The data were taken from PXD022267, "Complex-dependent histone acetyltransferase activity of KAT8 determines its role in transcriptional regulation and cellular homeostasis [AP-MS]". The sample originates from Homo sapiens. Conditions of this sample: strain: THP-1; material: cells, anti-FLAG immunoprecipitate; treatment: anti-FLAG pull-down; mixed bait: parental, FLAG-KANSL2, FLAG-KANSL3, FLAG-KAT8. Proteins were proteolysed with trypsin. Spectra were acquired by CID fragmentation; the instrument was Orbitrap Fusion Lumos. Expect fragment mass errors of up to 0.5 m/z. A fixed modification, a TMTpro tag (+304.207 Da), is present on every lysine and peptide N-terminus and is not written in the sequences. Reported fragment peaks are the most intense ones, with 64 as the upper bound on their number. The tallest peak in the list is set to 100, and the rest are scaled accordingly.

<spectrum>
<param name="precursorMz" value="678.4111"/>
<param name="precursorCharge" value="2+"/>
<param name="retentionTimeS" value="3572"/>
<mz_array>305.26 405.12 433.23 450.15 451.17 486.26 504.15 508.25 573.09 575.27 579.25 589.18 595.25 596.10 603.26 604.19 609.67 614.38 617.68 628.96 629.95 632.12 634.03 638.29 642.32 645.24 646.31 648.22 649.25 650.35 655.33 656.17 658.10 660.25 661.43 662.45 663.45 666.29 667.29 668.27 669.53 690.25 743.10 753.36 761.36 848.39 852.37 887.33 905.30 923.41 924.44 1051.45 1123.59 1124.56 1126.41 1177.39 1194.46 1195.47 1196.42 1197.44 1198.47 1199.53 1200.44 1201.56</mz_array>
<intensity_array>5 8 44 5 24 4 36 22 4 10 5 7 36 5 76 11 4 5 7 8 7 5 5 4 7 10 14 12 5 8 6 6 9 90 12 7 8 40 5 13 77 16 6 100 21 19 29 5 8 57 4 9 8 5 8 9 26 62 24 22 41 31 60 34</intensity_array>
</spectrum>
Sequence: QAVSASGK
ID confidence: 99%
Elemental formula: C46[13C]14H104N12[15N]4O18 | Mass error: +0.8 ppm | Share of listed intensity explained: 52% | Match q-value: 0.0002 | Residues whose order the peaks leave open: none
Peaks accounted for: 451.17 = y_1, 508.25 = y_2, 595.25 = y_3, 666.29 = y_4, 753.36 = y_5, 852.37 = y_6, 923.41 = y_7, 504.15 = b_2, 603.26 = b_3, 690.25 = b_4, 761.36 = b_5, 848.39 = b_6, 905.30 = b_7, 648.22 = y_4-H2O, 486.26 = b_2-H2O, 887.33 = b_7-H2O, 405.12 = a_1, 575.27 = a_3, 433.23 = b_1 or y_1-H2O, 669.53 = precursor-H2O²⁺, 596.10 = y_3+i, 604.19 = b_3+i, 667.29 = y_4+i, 924.44 = y_7+i